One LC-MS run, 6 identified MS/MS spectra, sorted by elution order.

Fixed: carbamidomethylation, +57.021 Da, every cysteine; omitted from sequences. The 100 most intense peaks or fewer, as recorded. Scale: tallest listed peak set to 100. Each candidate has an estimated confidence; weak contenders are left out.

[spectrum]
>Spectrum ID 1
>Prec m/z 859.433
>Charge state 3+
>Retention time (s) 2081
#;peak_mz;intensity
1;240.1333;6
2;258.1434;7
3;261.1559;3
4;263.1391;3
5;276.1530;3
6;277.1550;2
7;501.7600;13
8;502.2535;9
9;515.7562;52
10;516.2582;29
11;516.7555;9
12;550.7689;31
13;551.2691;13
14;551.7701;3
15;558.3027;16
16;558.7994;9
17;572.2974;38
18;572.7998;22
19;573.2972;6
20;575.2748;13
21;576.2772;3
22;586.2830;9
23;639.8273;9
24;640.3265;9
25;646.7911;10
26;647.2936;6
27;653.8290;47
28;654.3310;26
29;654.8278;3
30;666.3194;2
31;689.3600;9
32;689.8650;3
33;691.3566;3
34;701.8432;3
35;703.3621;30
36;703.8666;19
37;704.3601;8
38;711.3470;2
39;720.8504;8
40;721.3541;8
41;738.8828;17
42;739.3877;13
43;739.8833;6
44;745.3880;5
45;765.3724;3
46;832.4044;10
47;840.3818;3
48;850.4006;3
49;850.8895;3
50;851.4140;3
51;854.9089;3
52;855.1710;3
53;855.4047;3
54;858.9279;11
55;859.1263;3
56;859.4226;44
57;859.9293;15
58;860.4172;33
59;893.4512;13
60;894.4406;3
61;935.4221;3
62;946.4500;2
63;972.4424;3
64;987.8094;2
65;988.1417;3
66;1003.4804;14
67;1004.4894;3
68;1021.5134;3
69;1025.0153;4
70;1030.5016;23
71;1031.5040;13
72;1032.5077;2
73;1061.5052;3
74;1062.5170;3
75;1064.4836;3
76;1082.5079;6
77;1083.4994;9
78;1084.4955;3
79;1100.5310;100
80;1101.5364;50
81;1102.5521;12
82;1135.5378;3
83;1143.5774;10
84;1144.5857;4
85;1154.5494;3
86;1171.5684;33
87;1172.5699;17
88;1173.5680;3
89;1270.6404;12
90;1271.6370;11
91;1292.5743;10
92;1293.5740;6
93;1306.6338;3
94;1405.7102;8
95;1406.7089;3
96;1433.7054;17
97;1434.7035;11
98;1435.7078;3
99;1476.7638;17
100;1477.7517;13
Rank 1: LAQSEHVQHIYVAPGNSGIGQENK
Match probability: 0.99
Competing matches: none
Molecular formula: C111H174N34O37
Peak assignments: 240.1333 -> internal SGI-H2O, 258.1434 -> internal SGI, 261.1559 -> y_2, 263.1391 -> internal YV, 277.1550 -> internal IY, 502.2535 -> y_10++, 515.7562 -> b_9++, 516.2582 -> b_9++ 13C, 516.7555 -> b_9++ 13C2, 550.7689 -> y_11++, 551.2691 -> y_11++ 13C, 551.7701 -> y_11++ 13C2, 572.2974 -> b_10++, 572.7998 -> b_10++ 13C, 573.2972 -> b_10++ 13C2, 575.2748 -> y_5, 576.2772 -> y_5 13C, 586.2830 -> y_12++, 653.8290 -> b_11++, 654.3310 -> b_11++ 13C, 654.8278 -> b_11++ 13C2, 666.3194 -> b_6, 703.3621 -> b_12++, 703.8666 -> b_12++ 13C, 738.8828 -> b_13++, 739.3877 -> b_13++ 13C, 739.8833 -> b_13++ 13C2, 745.3880 -> y_7, 765.3724 -> y_15-NH3++, 832.4044 -> y_8, 893.4512 -> b_8, 946.4500 -> y_9, 1003.4804 -> y_10, 1004.4894 -> y_10 13C, 1021.5134 -> b_20-NH3++, 1030.5016 -> b_9, 1031.5040 -> b_9 13C, 1032.5077 -> b_9 13C2, 1082.5079 -> y_11-H2O, 1083.4994 -> y_11-NH3, 1084.4955 -> y_11-NH3 13C, 1100.5310 -> y_11, 1101.5364 -> y_11 13C, 1143.5774 -> b_10, 1144.5857 -> b_10 13C, 1154.5494 -> y_12-NH3, 1171.5684 -> y_12, 1172.5699 -> y_12 13C, 1173.5680 -> y_12 13C2, 1270.6404 -> y_13, 1271.6370 -> y_13 13C, 1306.6338 -> b_11, 1405.7102 -> b_12, 1406.7089 -> b_12 13C, 1433.7054 -> y_14, 1434.7035 -> y_14 13C, 1435.7078 -> y_14 13C2, 1476.7638 -> b_13

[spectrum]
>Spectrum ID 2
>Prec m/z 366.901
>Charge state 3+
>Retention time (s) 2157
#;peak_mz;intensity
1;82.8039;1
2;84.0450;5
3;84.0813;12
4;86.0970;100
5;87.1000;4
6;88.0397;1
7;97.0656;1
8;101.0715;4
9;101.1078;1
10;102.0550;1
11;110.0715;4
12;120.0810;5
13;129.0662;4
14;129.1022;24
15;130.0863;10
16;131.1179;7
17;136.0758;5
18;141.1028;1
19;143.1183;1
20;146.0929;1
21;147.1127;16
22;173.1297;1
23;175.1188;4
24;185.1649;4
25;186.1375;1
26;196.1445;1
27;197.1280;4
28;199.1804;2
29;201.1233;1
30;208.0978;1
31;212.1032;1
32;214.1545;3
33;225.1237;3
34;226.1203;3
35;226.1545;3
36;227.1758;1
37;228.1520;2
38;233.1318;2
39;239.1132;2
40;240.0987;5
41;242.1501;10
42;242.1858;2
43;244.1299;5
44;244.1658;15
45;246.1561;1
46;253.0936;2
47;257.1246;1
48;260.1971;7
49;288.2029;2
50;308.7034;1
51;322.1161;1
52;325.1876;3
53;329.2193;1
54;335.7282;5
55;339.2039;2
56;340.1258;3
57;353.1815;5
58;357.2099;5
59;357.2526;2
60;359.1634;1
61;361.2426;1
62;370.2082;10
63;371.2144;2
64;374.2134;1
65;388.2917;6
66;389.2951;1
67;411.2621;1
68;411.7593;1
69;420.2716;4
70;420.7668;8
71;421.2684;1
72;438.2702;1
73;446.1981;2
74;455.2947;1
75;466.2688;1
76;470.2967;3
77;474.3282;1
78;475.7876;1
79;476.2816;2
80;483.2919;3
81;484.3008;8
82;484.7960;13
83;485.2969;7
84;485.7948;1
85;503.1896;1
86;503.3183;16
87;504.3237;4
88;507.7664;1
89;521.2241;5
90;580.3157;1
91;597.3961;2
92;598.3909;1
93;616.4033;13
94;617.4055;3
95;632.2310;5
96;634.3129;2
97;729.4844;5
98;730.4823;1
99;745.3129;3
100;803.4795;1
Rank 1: LQQIIDKIK
Match probability: 0.99
Competing matches: none
Molecular formula: C50H91N13O14
Peak assignments: 84.0450 -> imm(Q-NH3), 84.0813 -> imm(K-NH3), 86.0970 -> imm(L/I), 87.1000 -> imm(L/I) 13C, 88.0397 -> imm(D), 101.0715 -> imm(Q), 101.1078 -> imm(K), 129.1022 -> y_1-H2O, 130.0863 -> y_1-NH3, 147.1127 -> y_1, 186.1375 -> y_3-NH3++, 199.1804 -> internal II-CO, 214.1545 -> a_2, 225.1237 -> b_2-NH3, 227.1758 -> internal II, 242.1501 -> b_2, 242.1858 -> y_2-H2O, 244.1299 -> internal DK, 257.1246 -> internal QQ, 260.1971 -> y_2, 308.7034 -> y_5++, 353.1815 -> b_3-NH3, 370.2082 -> b_3, 371.2144 -> b_3 13C, 388.2917 -> y_3, 389.2951 -> y_3 13C, 420.2716 -> y_7-H2O++, 420.7668 -> y_7-NH3++, 421.2684 -> y_7-NH3++ 13C, 455.2947 -> a_4, 466.2688 -> b_4-NH3, 470.2967 -> internal IIDK, 483.2919 -> b_4, 484.3008 -> y_8-H2O++, 484.7960 -> y_8-NH3++, 485.2969 -> y_8-NH3++ 13C, 485.7948 -> y_8-NH3++ 13C2, 503.3183 -> y_4, 504.3237 -> y_4 13C, 598.3909 -> y_5-H2O, 616.4033 -> y_5, 617.4055 -> y_5 13C, 729.4844 -> y_6, 730.4823 -> y_6 13C

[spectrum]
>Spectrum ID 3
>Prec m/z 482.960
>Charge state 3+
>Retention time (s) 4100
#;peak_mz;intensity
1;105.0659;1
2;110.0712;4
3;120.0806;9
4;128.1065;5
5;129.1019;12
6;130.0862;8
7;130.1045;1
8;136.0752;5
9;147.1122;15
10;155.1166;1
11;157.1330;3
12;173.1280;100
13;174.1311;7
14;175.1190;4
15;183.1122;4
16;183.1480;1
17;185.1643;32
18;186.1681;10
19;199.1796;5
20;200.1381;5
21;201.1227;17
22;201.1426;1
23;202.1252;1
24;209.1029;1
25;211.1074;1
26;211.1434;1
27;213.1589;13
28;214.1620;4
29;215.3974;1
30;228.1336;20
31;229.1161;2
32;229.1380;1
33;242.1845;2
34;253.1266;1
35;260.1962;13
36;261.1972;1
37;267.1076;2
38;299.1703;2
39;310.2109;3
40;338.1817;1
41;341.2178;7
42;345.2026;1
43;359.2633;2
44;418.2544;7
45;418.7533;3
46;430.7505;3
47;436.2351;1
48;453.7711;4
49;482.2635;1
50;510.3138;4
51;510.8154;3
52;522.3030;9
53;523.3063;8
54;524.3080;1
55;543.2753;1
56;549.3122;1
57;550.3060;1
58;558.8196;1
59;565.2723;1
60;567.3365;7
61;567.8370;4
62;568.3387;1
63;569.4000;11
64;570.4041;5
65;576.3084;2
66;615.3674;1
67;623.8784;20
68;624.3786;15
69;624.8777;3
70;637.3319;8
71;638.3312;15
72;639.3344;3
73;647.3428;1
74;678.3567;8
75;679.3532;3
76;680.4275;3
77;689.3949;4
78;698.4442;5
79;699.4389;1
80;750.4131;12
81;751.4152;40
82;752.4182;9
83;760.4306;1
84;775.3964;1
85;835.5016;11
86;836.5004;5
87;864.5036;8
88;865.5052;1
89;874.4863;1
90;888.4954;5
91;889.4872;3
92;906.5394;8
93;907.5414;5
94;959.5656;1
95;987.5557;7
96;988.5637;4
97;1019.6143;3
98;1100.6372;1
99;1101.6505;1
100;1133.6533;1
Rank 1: SILNLAHEPLVLK
Match probability: 0.99
Competing matches: none
Molecular formula: C67H115N17O18
Peak assignments: 110.0712 -> imm(H), 129.1019 -> y_1-H2O, 130.0862 -> y_1-NH3, 130.1045 -> y_1-H2O 13C, 147.1122 -> y_1, 173.1280 -> a_2, 174.1311 -> a_2 13C, 183.1122 -> b_2-H2O, 183.1480 -> internal PL-CO, 185.1643 -> internal LV-CO, 186.1681 -> internal LV-CO 13C, 200.1381 -> internal LN-CO, 201.1227 -> b_2, 201.1426 -> internal LN-CO 13C, 202.1252 -> b_2 13C, 209.1029 -> internal AH, 211.1434 -> internal PL, 213.1589 -> internal LV, 214.1620 -> internal LV 13C, 228.1336 -> internal LN, 229.1380 -> internal LN 13C, 242.1845 -> y_2-H2O, 260.1962 -> y_2, 261.1972 -> y_2 13C, 267.1076 -> internal HE, 299.1703 -> internal NLA, 310.2109 -> internal PLV, 341.2178 -> internal ILN, 359.2633 -> y_3, 418.2544 -> y_7++, 418.7533 -> y_7++ 13C, 453.7711 -> y_8++, 510.3138 -> y_9++, 510.8154 -> y_9++ 13C, 558.8196 -> y_10-NH3++, 567.3365 -> y_10++, 567.8370 -> y_10++ 13C, 568.3387 -> y_10++ 13C2, 569.4000 -> y_5, 570.4041 -> y_5 13C, 615.3674 -> y_11-NH3++, 623.8784 -> y_11++, 624.3786 -> y_11++ 13C, 624.8777 -> y_11++ 13C2, 698.4442 -> y_6, 835.5016 -> y_7, 836.5004 -> y_7 13C, 906.5394 -> y_8, 907.5414 -> y_8 13C, 1019.6143 -> y_9

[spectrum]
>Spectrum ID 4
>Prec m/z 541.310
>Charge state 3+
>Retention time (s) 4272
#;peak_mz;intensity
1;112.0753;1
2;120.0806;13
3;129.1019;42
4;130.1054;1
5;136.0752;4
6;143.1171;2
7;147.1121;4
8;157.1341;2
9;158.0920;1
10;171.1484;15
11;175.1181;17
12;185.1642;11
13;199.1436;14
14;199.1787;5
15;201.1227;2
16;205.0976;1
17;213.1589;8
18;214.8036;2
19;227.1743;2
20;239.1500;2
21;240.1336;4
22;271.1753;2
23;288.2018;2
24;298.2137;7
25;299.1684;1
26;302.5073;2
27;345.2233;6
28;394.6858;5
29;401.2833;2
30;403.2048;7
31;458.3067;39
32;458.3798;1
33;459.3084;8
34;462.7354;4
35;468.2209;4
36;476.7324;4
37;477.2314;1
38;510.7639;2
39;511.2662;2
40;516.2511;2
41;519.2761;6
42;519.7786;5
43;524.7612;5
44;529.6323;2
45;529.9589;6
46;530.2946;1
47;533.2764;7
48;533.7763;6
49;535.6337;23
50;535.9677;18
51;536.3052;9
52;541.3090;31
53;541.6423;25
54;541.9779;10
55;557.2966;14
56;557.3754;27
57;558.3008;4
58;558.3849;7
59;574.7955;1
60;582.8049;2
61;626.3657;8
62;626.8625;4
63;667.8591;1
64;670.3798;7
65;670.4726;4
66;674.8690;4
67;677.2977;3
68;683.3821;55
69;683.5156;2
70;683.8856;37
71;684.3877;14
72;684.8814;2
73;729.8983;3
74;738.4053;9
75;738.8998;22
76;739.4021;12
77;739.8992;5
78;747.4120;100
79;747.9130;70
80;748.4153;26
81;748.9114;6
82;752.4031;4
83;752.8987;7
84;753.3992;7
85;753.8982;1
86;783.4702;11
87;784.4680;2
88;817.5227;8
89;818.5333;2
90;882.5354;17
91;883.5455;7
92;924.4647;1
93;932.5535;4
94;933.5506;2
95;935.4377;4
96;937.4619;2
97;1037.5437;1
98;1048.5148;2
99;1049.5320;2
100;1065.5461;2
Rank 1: KQNYRDFLVGLLR
Match probability: 0.99
Competing matches: none
Molecular formula: C74H120N22O19
Peak assignments: 120.0806 -> b_2-H2O++, 136.0752 -> imm(Y), 158.0920 -> y_1-NH3, 175.1181 -> y_1, 185.1642 -> internal LV-CO, 199.1787 -> internal LL-CO, 213.1589 -> internal LV, 227.1743 -> internal LL, 239.1500 -> b_2-H2O, 240.1336 -> b_2-NH3, 271.1753 -> y_2-NH3, 288.2018 -> y_2, 394.6858 -> b_6-NH3++, 401.2833 -> y_3, 403.2048 -> b_6++, 458.3067 -> y_4, 459.3084 -> y_4 13C, 468.2209 -> b_7-NH3++, 476.7324 -> b_7++, 477.2314 -> b_7++ 13C, 516.2511 -> b_4-H2O, 524.7612 -> b_8-NH3++, 533.2764 -> b_8++, 533.7763 -> b_8++ 13C, 535.6337 -> p-NH3+++, 535.9677 -> p-NH3+++ 13C, 536.3052 -> p-NH3+++ 13C2, 541.3090 -> p+++, 541.6423 -> p+++ 13C, 541.9779 -> p+++ 13C2, 557.3754 -> y_5, 582.8049 -> b_9++, 626.3657 -> y_10++, 626.8625 -> y_10++ 13C, 667.8591 -> b_11++, 674.8690 -> y_11-NH3++, 683.3821 -> y_11++, 683.8856 -> y_11++ 13C, 684.3877 -> y_11++ 13C2, 738.4053 -> y_12-H2O++, 738.8998 -> y_12-NH3++, 739.4021 -> y_12-NH3++ 13C, 739.8992 -> y_12-NH3++ 13C2, 747.4120 -> y_12++, 747.9130 -> y_12++ 13C, 748.4153 -> y_12++ 13C2, 748.9114 -> y_12++ 13C3, 817.5227 -> y_7, 818.5333 -> y_7 13C, 932.5535 -> y_8, 933.5506 -> y_8 13C, 935.4377 -> b_7-NH3, 1037.5437 -> a_8, 1048.5148 -> b_8-NH3, 1065.5461 -> b_8
Another precursor seems to contribute: VVVLLPDGIR (2+), giving 199.1436 -> b_2, 298.2137 -> b_3, 345.2233 -> y_3, 783.4702 -> y_7, 882.5354 -> y_8

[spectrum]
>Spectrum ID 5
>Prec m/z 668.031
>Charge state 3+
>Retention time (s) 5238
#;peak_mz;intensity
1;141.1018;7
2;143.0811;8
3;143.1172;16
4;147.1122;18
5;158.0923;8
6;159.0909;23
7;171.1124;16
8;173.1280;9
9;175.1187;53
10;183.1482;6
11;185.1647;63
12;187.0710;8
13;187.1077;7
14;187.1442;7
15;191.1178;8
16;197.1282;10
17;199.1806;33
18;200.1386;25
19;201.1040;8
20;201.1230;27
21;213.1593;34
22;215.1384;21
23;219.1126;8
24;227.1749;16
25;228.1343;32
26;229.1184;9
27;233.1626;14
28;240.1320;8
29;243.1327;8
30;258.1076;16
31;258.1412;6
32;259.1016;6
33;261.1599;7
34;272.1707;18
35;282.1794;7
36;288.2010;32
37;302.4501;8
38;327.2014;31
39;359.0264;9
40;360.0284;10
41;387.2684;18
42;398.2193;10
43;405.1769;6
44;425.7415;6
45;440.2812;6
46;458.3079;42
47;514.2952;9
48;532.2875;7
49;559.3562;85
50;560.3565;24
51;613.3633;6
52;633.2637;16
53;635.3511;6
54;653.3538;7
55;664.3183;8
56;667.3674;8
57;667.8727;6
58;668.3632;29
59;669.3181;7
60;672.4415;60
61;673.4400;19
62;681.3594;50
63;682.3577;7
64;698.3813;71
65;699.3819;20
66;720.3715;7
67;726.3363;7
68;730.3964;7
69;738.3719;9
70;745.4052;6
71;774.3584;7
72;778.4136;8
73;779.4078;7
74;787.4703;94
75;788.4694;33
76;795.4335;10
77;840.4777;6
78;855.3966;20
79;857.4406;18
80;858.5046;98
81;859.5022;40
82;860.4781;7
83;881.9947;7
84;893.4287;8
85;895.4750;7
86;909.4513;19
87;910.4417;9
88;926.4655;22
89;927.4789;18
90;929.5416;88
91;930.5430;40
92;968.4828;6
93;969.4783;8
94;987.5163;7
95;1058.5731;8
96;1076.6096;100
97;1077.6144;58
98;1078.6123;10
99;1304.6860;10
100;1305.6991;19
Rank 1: VLNLSGNPMFAADLTAVLR
Match probability: 0.99
Competing matches: none
Molecular formula: C89H148N24O26S
Peak assignments: 143.0811 -> internal AA, 143.1172 -> internal AV-CO, 158.0923 -> y_1-NH3, 171.1124 -> internal AV, 173.1280 -> internal LS-CO, 175.1187 -> y_1, 185.1647 -> a_2, 187.0710 -> internal AD, 187.1442 -> internal LT-CO, 191.1178 -> internal FA-CO, 197.1282 -> internal LT-H2O, 200.1386 -> internal LN-CO, 201.1230 -> internal LS, 213.1593 -> b_2, 215.1384 -> internal LT, 219.1126 -> internal FA, 228.1343 -> internal LN, 229.1184 -> internal DL, 258.1076 -> internal AAD, 259.1016 -> internal SGN, 288.2010 -> y_2, 327.2014 -> b_3, 387.2684 -> y_3, 405.1769 -> internal FAAD, 440.2812 -> b_4, 458.3079 -> y_4, 559.3562 -> y_5, 560.3565 -> y_5 13C, 672.4415 -> y_6, 673.4400 -> y_6 13C, 681.3594 -> b_7-NH3, 682.3577 -> b_7-NH3 13C, 698.3813 -> b_7, 699.3819 -> b_7 13C, 778.4136 -> b_8-NH3, 787.4703 -> y_7, 788.4694 -> y_7 13C, 795.4335 -> b_8, 858.5046 -> y_8, 859.5022 -> y_8 13C, 895.4750 -> y_17++, 909.4513 -> b_9-NH3, 926.4655 -> b_9, 929.5416 -> y_9, 930.5430 -> y_9 13C, 1076.6096 -> y_10, 1077.6144 -> y_10 13C, 1078.6123 -> y_10 13C2, 1304.6860 -> y_12

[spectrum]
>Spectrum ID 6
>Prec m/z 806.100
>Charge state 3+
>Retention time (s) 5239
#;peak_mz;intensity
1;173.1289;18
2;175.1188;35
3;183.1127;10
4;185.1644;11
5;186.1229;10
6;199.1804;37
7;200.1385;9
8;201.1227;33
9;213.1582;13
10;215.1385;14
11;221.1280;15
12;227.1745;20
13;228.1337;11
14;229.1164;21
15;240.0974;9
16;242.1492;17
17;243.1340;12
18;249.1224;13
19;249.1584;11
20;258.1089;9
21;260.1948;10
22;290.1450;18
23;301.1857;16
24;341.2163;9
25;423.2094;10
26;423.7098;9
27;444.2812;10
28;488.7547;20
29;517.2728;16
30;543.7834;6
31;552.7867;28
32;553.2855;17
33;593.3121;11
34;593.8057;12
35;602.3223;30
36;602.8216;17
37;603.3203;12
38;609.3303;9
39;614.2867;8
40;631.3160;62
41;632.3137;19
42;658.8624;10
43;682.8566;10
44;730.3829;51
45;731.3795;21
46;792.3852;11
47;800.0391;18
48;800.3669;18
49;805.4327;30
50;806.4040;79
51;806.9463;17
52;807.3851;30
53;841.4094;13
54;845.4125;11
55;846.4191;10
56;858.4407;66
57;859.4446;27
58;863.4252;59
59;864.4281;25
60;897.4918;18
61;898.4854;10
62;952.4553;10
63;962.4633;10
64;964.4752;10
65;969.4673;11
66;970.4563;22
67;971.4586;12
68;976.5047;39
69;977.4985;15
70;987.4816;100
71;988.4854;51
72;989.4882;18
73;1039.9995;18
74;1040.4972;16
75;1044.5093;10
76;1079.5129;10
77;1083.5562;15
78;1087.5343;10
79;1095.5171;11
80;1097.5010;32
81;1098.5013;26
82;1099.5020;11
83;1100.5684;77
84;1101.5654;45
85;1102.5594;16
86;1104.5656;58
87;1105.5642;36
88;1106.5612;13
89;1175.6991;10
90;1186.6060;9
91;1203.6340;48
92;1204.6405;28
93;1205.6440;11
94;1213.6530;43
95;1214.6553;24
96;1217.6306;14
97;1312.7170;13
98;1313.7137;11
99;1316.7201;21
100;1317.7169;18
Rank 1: KFDVNTSAIQVLIEQVNNLDR
Match probability: 0.99
Competing matches: none
Molecular formula: C105H174N30O35
Peak assignments: 175.1188 -> y_1, 185.1644 -> internal VL-CO, 199.1804 -> internal LI-CO, 200.1385 -> internal QV-CO, 201.1227 -> internal LD-CO, 213.1582 -> internal VL, 215.1385 -> internal IE-CO, 227.1745 -> internal LI, 228.1337 -> internal QV, 229.1164 -> internal LD, 240.0974 -> internal EQ-H2O, 242.1492 -> internal IQ, 243.1340 -> internal IE, 258.1089 -> internal EQ, 290.1450 -> y_2, 341.2163 -> internal IQV, 423.2094 -> b_8-H2O++, 423.7098 -> b_8-H2O++ 13C, 488.7547 -> b_9++, 517.2728 -> y_4, 543.7834 -> b_10-H2O++, 552.7867 -> b_10++, 553.2855 -> b_10++ 13C, 593.3121 -> b_11-H2O++, 593.8057 -> b_11-NH3++, 602.3223 -> b_11++, 602.8216 -> b_11++ 13C, 603.3203 -> b_11++ 13C2, 614.2867 -> y_5-NH3, 631.3160 -> y_5, 632.3137 -> y_5 13C, 658.8624 -> b_12++, 730.3829 -> y_6, 731.3795 -> y_6 13C, 792.3852 -> b_7, 841.4094 -> y_7-NH3, 845.4125 -> b_8-H2O, 846.4191 -> b_8-H2O 13C, 858.4407 -> y_7, 859.4446 -> y_7 13C, 863.4252 -> b_8, 864.4281 -> b_8 13C, 969.4673 -> y_8-H2O, 970.4563 -> y_8-NH3, 971.4586 -> y_8-NH3 13C, 976.5047 -> b_9, 987.4816 -> y_8, 988.4854 -> y_8 13C, 989.4882 -> y_8 13C2, 1087.5343 -> b_10-NH3, 1100.5684 -> y_9, 1101.5654 -> y_9 13C, 1102.5594 -> y_9 13C2, 1104.5656 -> b_10, 1105.5642 -> b_10 13C, 1106.5612 -> b_10 13C2, 1186.6060 -> b_11-NH3, 1203.6340 -> b_11, 1204.6405 -> b_11 13C, 1205.6440 -> b_11 13C2, 1213.6530 -> y_10, 1214.6553 -> y_10 13C, 1312.7170 -> y_11, 1313.7137 -> y_11 13C, 1316.7201 -> b_12, 1317.7169 -> b_12 13C

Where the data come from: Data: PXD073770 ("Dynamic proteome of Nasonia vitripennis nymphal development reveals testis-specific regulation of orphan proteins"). Sample organism: Nasonia vitripennis. Protein digestion was performed with trypsin. The instrument in this experiment was Q Exactive HF.